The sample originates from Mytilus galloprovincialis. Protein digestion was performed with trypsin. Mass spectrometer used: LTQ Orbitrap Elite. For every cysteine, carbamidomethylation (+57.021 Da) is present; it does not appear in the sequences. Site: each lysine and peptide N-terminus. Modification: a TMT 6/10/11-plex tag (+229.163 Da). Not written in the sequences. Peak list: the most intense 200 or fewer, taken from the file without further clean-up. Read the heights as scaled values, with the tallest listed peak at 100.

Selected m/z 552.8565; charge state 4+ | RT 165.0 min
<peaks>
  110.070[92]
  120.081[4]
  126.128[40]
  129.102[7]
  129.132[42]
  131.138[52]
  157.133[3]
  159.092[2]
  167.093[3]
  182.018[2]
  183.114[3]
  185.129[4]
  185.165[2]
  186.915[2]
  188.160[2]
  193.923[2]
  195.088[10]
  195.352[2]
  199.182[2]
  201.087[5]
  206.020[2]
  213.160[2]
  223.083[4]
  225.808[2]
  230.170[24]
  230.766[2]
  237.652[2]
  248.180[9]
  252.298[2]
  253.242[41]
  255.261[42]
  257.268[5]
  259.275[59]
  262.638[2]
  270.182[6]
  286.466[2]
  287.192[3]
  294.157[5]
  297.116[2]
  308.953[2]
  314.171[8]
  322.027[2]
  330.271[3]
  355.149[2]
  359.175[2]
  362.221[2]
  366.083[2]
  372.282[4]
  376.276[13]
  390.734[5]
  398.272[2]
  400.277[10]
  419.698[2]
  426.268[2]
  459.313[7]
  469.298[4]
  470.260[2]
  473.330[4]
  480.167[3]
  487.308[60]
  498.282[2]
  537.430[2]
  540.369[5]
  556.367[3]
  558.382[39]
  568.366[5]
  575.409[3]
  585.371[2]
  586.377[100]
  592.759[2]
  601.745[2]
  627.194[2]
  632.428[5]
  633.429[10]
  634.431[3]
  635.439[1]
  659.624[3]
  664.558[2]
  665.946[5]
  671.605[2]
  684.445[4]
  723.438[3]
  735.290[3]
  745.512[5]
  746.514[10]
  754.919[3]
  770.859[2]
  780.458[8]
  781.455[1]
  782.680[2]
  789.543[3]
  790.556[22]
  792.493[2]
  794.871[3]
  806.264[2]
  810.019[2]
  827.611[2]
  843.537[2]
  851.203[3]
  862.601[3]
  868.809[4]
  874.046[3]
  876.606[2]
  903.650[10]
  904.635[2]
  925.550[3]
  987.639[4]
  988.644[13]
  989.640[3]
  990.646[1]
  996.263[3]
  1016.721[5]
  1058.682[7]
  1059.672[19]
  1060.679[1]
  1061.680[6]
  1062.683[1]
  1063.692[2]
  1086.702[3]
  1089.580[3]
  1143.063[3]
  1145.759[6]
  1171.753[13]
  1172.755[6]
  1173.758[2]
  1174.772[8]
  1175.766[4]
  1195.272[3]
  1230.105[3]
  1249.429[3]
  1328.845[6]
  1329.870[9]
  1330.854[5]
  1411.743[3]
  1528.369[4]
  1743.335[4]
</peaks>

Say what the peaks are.
y1 376.276; y3 790.556; y4 903.650; y5 1016.721; y6 1145.759; b1 287.192; b2 400.277; b3 487.308; b4 586.377; b5 723.438; b5++ 362.221; b6 780.458; b6++ 390.734; b3-H2O 469.298; b4-H2O 568.366; a2 372.282; a3 459.313; a4 558.382; internal LA-CO 157.133; internal HG-CO 167.093; internal LA 185.129; internal VL-CO 185.165; internal HG 195.088; internal AE 201.087; internal VL 213.160; internal GVL 270.182; internal VHG 294.157; internal LAE 314.171; imm H 110.070; tag ion 230.170; reporter ion 126.128; reporter ion 129.132; reporter ion 131.138; b6 isotope 781.455

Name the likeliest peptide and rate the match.
GISVHGVLAELIGKK - 0.99